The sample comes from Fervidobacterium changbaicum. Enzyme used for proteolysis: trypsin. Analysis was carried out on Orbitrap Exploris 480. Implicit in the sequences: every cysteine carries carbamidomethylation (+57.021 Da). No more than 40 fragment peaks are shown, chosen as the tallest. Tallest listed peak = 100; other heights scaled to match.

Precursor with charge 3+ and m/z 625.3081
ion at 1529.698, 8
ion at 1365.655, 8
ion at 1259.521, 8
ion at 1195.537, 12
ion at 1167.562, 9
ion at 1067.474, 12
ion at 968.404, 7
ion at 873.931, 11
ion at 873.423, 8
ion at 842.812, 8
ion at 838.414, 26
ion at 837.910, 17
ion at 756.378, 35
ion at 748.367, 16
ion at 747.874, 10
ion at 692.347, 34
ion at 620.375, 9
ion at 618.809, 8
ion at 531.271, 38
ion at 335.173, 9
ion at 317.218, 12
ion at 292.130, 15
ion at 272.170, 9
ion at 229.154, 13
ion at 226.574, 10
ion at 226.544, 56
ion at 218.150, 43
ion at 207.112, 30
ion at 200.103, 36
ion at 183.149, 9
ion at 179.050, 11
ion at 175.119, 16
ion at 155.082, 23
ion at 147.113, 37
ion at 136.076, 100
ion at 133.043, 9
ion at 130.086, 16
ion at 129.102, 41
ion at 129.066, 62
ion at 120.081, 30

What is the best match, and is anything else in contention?
GAAYQFTERDDFGVVAK (99%)

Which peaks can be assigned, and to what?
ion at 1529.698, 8 unknown
ion at 1365.655, 8 unknown
ion at 1259.521, 8 unknown
ion at 1195.537, 12 unknown
ion at 1167.562, 9 unknown
ion at 1067.474, 12 unknown
ion at 968.404, 7 unknown
ion at 873.931, 11 y15(2+) M+1
ion at 873.423, 8 y15(2+)
ion at 842.812, 8 unknown
ion at 838.414, 26 y14(2+) M+1
ion at 837.910, 17 y14(2+)
ion at 756.378, 35 y13(2+)
ion at 748.367, 16 unknown
ion at 747.874, 10 unknown
ion at 692.347, 34 y12(2+)
ion at 620.375, 9 y6
ion at 618.809, 8 y11(2+)
ion at 531.271, 38 unknown
ion at 335.173, 9 unknown
ion at 317.218, 12 y3
ion at 292.130, 15 internal-YQ
ion at 272.170, 9 unknown
ion at 229.154, 13 unknown
ion at 226.574, 10 unknown
ion at 226.544, 56 unknown
ion at 218.150, 43 y2
ion at 207.112, 30 unknown
ion at 200.103, 36 b3
ion at 183.149, 9 unknown
ion at 179.050, 11 unknown
ion at 175.119, 16 unknown
ion at 155.082, 23 unknown
ion at 147.113, 37 y1
ion at 136.076, 100 Imm-Y
ion at 133.043, 9 unknown
ion at 130.086, 16 y1-NH3
ion at 129.102, 41 y1-H2O
ion at 129.066, 62 b2
ion at 120.081, 30 Imm-F